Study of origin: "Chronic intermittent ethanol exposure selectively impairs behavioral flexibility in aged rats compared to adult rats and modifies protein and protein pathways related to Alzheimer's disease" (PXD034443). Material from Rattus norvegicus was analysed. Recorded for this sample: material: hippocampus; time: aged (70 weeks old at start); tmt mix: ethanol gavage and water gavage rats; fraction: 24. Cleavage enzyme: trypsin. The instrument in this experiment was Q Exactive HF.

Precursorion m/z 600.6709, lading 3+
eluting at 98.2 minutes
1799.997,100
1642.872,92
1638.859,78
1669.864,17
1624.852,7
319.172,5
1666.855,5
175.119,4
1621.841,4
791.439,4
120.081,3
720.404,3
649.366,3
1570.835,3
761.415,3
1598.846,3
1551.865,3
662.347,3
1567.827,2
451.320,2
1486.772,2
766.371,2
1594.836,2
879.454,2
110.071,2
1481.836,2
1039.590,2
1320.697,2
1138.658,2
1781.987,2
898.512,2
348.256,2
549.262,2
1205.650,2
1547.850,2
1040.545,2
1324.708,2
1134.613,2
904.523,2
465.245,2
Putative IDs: none found
Measured neutral mass: 1798.991 Da